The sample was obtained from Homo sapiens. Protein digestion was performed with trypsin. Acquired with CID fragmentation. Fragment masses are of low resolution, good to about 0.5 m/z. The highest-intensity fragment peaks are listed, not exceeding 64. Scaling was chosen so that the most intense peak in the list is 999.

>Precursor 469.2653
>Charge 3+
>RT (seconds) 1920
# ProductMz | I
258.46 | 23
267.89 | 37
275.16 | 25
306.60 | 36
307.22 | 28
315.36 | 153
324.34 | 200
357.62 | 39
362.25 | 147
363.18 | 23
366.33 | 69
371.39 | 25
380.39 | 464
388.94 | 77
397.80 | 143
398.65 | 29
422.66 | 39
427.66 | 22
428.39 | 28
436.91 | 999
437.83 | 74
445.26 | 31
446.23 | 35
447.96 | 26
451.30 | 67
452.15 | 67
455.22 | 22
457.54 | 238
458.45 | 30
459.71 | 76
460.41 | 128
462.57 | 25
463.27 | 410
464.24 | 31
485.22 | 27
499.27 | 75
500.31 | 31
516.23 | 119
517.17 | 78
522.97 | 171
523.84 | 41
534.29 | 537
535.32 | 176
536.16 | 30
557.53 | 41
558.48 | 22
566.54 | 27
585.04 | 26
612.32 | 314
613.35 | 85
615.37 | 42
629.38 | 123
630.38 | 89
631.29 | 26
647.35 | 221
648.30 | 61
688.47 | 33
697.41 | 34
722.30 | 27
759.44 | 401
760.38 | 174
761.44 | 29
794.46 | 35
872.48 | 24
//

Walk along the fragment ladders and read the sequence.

Precursor (3+) at m/z 469.2653: neutral mass 1404.774 Da.

y series, read from the C-terminus, beginning at water plus a proton (19.018):
y2 275.16: +256.14 = perhaps K/Q + K/Q
y3 362.25: +87.09 = S
y4 463.27: +101.02 = T
y5 534.29: +71.02 = A
y6 647.35: +113.06 = L/I
y7 794.46: +147.11 = F
How far from the last y ion to MH+? 611.32 = a gap, left open

b ladder, starting at 1.007 for a proton, read from the N-terminus:
b 499.27: +498.26 = a gap, left open
b 612.32: +113.05 = L/I
b 759.44: +147.12 = F
b 872.48: +113.04 = L/I

These singly charged ions give only part of the sequence: <gap 498.26>LFLATS<gap 256.14>. I and L are not distinguished.

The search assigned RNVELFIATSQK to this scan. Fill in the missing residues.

The gap of 498.26 is RNVE, calculated 498.255.
The gap of 256.14 is QK, calculated 256.154.
Total: 1404.773 Da calculated, 1404.774 Da from the precursor.

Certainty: 99%
Peak annotations: 436.91 = b7 2+, 534.29 = y5, 380.39 = b6 2+, 463.27 = y4, 759.44 = b6, 612.32 = b5, 647.35 = y6, 324.34 = y6 2+, 535.32 = y5 13C, 760.38 = b6 13C, 522.97 = b9 2+, 315.36 = y6-H2O 2+, 362.25 = y3, 397.80 = y7 2+, 629.38 = y6-H2O, 516.23 = y5-H2O, 613.35 = b5 13C, 499.27 = b4, 648.30 = y6 13C, 794.46 = y7, 464.24 = y4 13C, 500.31 = b4 13C, 275.16 = y2, 872.48 = b7, 363.18 = y3 13C